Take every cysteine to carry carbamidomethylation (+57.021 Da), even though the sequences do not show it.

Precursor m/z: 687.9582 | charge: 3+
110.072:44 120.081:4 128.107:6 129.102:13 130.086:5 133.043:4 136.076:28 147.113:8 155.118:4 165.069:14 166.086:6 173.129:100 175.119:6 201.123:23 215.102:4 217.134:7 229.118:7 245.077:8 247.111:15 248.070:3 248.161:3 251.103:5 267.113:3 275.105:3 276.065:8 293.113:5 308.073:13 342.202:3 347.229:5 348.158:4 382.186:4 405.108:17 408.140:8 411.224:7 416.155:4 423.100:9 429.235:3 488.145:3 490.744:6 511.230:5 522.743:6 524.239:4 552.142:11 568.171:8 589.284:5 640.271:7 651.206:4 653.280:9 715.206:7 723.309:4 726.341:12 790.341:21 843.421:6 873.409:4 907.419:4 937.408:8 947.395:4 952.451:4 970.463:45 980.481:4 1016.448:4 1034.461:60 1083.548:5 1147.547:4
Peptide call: TVM(ox)CDEYIPFHEEM(ox)TK
ID confidence: 99%
Elemental formula: C88H132N20O31S3
Protein: SFRICE_001989 (SFRICE_001989, A0A2H1V1X4)
Taxon: Spodoptera frugiperda
Measured neutral mass: 2060.853 Da
Residues whose order the peaks leave open: T1-V2, C4-Y7, E13-M14
Marked peaks:
110.072 44 immonium H
120.081 4 immonium F
128.107 6 n/a
129.102 13 y_1-18
130.086 5 y_1-17
133.043 4 immonium C(cam)
136.076 28 immonium Y
147.113 8 y_1
155.118 4 n/a
165.069 14 n/a
166.086 6 n/a
173.129 100 a_2
175.119 6 n/a
201.123 23 b_2
215.102 4 n/a
217.134 7 n/a
229.118 7 n/a
245.077 8 internal-DE
247.111 15 internal-VM(ox)
248.070 3 internal-CD-28
248.161 3 y_2
251.103 5 n/a
267.113 3 n/a
275.105 3 n/a
276.065 8 internal-CD
293.113 5 internal-EY
308.073 13 internal-M(ox)C
342.202 3 n/a
347.229 5 n/a
348.158 4 b_3
382.186 4 internal-PFH
405.108 17 internal-CDE
408.140 8 internal-DEY
411.224 7 n/a
416.155 4 n/a
423.100 9 internal-M(ox)CD
429.235 3 n/a
488.145 3 n/a
490.744 6 n/a
511.230 5 internal-PFHE
522.743 6 n/a
524.239 4 y_4
552.142 11 internal-M(ox)CDE
568.171 8 internal-CDEY
589.284 5 y_5-64
640.271 7 internal-PFHEE
651.206 4 n/a
653.280 9 y_5
715.206 7 n/a
723.309 4 n/a
726.341 12 y_6-64
790.341 21 y_6
843.421 6 n/a
873.409 4 y_7-64
907.419 4 n/a
937.408 8 y_7
947.395 4 n/a
952.451 4 n/a
970.463 45 y_8-64
980.481 4 n/a
1016.448 4 y_8-18
1034.461 60 y_8
1083.548 5 y_9-64
1147.547 4 y_9

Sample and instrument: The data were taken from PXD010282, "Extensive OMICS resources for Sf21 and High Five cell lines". Species in the dataset: Spodoptera frugiperda and Trichoplusia ni. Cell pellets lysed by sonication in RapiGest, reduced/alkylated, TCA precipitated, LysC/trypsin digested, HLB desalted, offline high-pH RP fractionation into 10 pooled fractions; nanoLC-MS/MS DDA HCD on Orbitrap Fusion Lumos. Conditions of this sample: strain: Sf21; material: cells; extract: tryptic peptides, high pH reversed-phase prefractionated; method: MaxQuant Andromeda peak list, HCD FTMS. The enzyme used for digestion was trypsin. The peak lists were processed by MaxQuant, which moves fragments of known charge to their 1+ m/z.